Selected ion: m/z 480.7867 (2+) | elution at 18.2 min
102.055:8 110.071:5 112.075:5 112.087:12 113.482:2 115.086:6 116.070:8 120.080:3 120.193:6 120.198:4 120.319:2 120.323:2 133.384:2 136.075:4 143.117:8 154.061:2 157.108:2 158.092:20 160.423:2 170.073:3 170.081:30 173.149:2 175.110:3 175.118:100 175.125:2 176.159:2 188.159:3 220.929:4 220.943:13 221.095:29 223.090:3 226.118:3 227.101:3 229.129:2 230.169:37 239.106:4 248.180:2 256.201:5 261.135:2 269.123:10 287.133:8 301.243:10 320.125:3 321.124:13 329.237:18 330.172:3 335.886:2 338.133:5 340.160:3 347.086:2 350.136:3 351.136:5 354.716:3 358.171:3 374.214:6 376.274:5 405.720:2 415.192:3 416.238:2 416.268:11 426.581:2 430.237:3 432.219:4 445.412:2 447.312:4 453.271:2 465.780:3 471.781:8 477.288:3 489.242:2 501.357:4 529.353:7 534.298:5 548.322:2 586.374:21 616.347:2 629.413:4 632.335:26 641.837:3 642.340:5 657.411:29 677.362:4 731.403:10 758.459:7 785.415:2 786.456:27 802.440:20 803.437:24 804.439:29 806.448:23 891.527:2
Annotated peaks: 175.118 y1 | 432.219 y4 | 632.335 y6 | 329.237 b1 | 416.268 b2 | 529.353 b3 | 586.374 b4 | 657.411 b5 | 786.456 b6 | 157.108 y1-H2O | 158.092 y1-NH3 | 287.133 y2-NH3 | 358.171 y3-NH3 | 415.192 y4-NH3 | 301.243 a1 | 501.357 a3 | 629.413 a5 | 758.459 a6 | 471.781 p-H2O++ | 102.055 imm(E) | 112.087 imm(R-NH3) | 230.169 intact tag
Rank 1: [+229.1629]-VSIGAER
Probability correct: 0.95
Mods: a TMT 6/10/11-plex tag on the N-terminus
Chemical formula: C38[13C]4H74N11[15N]O13
Monoisotopic mass: 959.5603 Da
Precursor mass error: -1.5 ppm
Share of listed intensity explained: 48%
Cleavages seen: 6 of 6
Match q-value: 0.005
Source protein: Histidinol-phosphate aminotransferase (hisC, A0ABX6NED2)
Species: Oceanidesulfovibrio marinus
Order not shown by the fragments: none

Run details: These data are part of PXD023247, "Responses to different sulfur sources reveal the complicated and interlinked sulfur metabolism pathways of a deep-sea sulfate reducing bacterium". Material from Oceanidesulfovibrio marinus was analysed. Conditions of this sample: run type: fraction series; strain: CS1; material: cells. Proteins were proteolysed with trypsin. MS2 spectra: HCD, acquired on Q Exactive Plus.